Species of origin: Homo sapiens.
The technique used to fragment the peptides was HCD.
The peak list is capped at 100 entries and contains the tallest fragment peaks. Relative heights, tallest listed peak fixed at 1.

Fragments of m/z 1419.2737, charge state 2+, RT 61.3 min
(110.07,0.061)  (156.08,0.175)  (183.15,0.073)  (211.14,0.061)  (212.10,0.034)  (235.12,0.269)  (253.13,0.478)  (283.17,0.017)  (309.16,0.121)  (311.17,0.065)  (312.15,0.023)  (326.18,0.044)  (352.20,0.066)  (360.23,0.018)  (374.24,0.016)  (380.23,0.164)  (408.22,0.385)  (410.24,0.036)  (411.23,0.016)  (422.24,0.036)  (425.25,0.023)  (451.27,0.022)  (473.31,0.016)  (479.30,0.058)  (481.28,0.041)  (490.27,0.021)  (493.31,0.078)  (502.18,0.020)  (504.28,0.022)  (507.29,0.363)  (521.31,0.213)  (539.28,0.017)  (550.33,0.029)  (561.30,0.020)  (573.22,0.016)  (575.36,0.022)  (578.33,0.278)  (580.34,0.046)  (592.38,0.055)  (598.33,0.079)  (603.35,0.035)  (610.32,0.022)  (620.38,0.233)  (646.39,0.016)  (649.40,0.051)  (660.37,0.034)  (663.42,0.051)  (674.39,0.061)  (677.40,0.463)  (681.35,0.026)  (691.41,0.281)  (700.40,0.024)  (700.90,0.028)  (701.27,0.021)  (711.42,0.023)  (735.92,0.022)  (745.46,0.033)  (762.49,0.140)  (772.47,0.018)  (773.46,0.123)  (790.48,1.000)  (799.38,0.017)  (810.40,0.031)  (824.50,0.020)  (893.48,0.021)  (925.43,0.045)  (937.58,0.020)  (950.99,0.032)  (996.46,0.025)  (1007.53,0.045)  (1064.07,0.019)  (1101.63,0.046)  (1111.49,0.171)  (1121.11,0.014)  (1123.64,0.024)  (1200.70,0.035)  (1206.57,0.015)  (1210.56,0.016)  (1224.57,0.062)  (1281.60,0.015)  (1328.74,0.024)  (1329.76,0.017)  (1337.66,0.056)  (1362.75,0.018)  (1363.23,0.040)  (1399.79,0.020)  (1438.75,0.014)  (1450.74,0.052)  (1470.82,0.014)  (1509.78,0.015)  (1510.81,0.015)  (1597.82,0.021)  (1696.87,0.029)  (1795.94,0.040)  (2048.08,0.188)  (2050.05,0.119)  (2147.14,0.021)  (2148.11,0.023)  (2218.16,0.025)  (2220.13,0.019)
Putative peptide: LPPNVVAVPDVVQAAEDADILIFVVPH
How sure: 99%
Chemical formula: C132H209N31O38
Monoisotopic mass: 2836.5375 Da
Precursor mass error: -1.6 ppm
Matched intensity: 72%
Bond coverage: 20 of 26
Organism: Homo sapiens
Residues whose order the peaks leave open: L1-P2, P3-N4, P9-V11, E16-D17, A18-D19
Peak identities:
y1+	156.08
y2+	253.13
y3+	352.20
y4+	451.27
y5+	598.33
y6+	711.42
y7+	824.50
y8+	937.58
y10+	1123.64
y13+	1438.75
y14+	1509.78
y19+	2048.08
y20+	2147.14
y21+	2218.16
b2+	211.14
b4+	422.24
b5+	521.31
b6+	620.38
b7+	691.41
b8+	790.48
b11+	1101.63
b12+	1200.70
b14+	1399.79
b15+	1470.82
y2-H2O+	235.12
b5-NH3+	504.28
b6-NH3+	603.35
b7-NH3+	674.39
b8-H2O+	772.47
b8-NH3+	773.46
a2+	183.15
a5+	493.31
a6+	592.38
a7+	663.42
a8+	762.49
internal-PN	212.10
internal-PPN	309.16
internal-PNV	311.17
internal-IFV	360.23
internal-LIF	374.24
internal-PPNV	408.22
internal-PNVV	410.24
internal-VPDV	411.23
internal-LIFV	473.31
internal-PNVVA	481.28
internal-PPNVV	507.29
internal-PDVVQ	539.28
internal-PPNVVA	578.33
internal-PNVVAV	580.34
internal-PDVVQA	610.32
imm. H	110.07